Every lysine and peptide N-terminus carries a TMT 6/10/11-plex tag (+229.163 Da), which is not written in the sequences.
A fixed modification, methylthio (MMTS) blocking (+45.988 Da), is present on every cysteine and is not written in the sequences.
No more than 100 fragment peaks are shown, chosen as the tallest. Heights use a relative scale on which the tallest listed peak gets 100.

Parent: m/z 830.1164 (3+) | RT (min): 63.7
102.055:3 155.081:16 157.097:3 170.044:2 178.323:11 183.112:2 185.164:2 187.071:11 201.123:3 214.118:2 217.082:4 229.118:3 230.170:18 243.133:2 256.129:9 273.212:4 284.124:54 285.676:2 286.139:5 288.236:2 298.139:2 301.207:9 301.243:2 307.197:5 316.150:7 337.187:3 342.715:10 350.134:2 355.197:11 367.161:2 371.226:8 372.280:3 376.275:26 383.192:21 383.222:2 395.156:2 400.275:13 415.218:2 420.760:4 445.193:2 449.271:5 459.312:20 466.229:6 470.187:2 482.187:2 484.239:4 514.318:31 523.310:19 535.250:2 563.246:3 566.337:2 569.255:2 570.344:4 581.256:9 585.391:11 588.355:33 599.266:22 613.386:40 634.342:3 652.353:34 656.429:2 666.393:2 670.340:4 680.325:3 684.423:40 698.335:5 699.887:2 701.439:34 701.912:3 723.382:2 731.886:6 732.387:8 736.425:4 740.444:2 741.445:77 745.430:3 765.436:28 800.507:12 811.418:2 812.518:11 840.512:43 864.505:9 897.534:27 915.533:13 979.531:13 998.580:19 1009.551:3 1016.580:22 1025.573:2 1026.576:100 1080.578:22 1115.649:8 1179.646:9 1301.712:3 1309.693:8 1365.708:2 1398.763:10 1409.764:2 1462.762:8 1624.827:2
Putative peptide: AVNVAGVGEPGEVTDVIEM(ox)K (prob. 0.99)
Modifications: oxidation on M19
Monoisotopic mass: 2487.3296 Da
Mass error: -0.9 ppm
Bond coverage: 18 of 19
Source protein: Titin (Ttn, A2ASS6)
Residues: 18286-18305
Species: Mus musculus
Observed mass: 2487.327 Da
Residues whose order the peaks leave open: G11-E12
What each peak is:
immonium E: 102.055
internal-PG: 155.081
internal-GV: 157.097
internal-VT-H2O: 183.112
internal-GE: 187.071
internal-VT: 201.123
internal-VN: 214.118
internal-TD: 217.082
internal-EV: 229.118
whole tag: 230.170
internal-IE: 243.133
a1: 273.212
internal-GEP: 284.124
internal-VGE: 286.139
internal-VTD-H2O: 298.139
b1: 301.207
internal-VTD: 316.150
a2: 372.280
y1: 376.275
internal-VGEP: 383.192
y4++: 383.222
b2: 400.275
internal-VTDV: 415.218
internal-EVTD: 445.193
y2-CH4SO: 459.312
internal-PGEVT: 484.239
b3: 514.318
y2: 523.310
a4: 585.391
y3-CH4SO: 588.355
internal-PGEVTD: 599.266
b4: 613.386
y3-H2O: 634.342
y3: 652.353
a5: 656.429
b5: 684.423
y11-CH4SO++: 699.887
y4-CH4SO: 701.439
y11++: 731.886
y11++ M+1: 732.387
b6: 741.445
y4: 765.436
y5-CH4SO: 800.507
a7: 812.518
b7: 840.512
y5: 864.505
b8: 897.534
y6-CH4SO: 915.533
y6: 979.531
a9: 998.580
b9-NH3: 1009.551
y7-CH4SO: 1016.580
b9: 1026.576
y7: 1080.578
y8-CH4SO: 1115.649
y8: 1179.646
y10-CH4SO: 1301.712
b12: 1309.693
y10: 1365.708
y11-CH4SO: 1398.763
y11: 1462.762
b15: 1624.827

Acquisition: The analysed material came from Mus musculus. Proteins were cut into peptides with trypsin. Analysis was carried out on Orbitrap Fusion Lumos.